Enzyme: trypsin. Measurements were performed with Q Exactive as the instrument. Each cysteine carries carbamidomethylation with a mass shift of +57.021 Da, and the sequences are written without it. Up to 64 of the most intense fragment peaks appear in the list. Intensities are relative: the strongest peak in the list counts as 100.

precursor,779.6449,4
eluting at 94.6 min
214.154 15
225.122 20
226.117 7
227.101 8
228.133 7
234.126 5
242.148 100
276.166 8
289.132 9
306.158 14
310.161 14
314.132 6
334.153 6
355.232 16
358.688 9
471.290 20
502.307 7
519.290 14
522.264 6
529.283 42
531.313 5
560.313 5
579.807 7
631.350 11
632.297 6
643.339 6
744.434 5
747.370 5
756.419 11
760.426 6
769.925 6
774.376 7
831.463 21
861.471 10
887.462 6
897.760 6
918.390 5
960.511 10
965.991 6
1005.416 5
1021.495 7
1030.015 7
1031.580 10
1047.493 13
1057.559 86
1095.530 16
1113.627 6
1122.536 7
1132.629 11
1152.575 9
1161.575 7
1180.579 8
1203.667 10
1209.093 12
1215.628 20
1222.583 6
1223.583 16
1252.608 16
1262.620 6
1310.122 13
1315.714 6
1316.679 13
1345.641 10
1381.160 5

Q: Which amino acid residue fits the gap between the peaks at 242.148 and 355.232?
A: Observed 113.084, residue mass 113.084, matched to leucine or isoleucine (L/I).

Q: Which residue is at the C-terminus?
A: Arginine, R.

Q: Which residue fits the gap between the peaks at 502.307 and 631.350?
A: The peaks are 129.043 apart, matching glutamate (E) with residue mass 129.043.

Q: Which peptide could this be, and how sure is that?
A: IQIAADSGGLMERPCSLTGTPESIEQAKR, 0.99

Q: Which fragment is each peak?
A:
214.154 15 a2
225.122 20 b2-NH3
226.117 7 unassigned
227.101 8 internal PE
228.133 7 internal GGL
234.126 5 unassigned
242.148 100 b2
276.166 8 unassigned
289.132 9 unassigned
306.158 14 unassigned
310.161 14 unassigned
314.132 6 internal PES
334.153 6 unassigned
355.232 16 b3
358.688 9 unassigned
471.290 20 unassigned
502.307 7 y4
519.290 14 unassigned
522.264 6 unassigned
529.283 42 y9(2+)
531.313 5 unassigned
560.313 5 unassigned
579.807 7 y10(2+)
631.350 11 y5
632.297 6 unassigned
643.339 6 unassigned
744.434 5 y6
747.370 5 unassigned
756.419 11 unassigned
760.426 6 unassigned
769.925 6 unassigned
774.376 7 unassigned
831.463 21 y7
861.471 10 unassigned
887.462 6 unassigned
897.760 6 unassigned
918.390 5 unassigned
960.511 10 y8
965.991 6 unassigned
1005.416 5 unassigned
1021.495 7 unassigned
1030.015 7 unassigned
1031.580 10 unassigned
1047.493 13 unassigned
1057.559 86 y9
1095.530 16 y19(2+)
1113.627 6 unassigned
1122.536 7 unassigned
1132.629 11 unassigned
1152.575 9 unassigned
1161.575 7 unassigned
1180.579 8 y21(2+)
1203.667 10 unassigned
1209.093 12 y22(2+)
1215.628 20 y11
1222.583 6 unassigned
1223.583 16 unassigned
1252.608 16 y23(2+)
1262.620 6 unassigned
1310.122 13 y24(2+)
1315.714 6 unassigned
1316.679 13 y12
1345.641 10 y25(2+)
1381.160 5 y26(2+)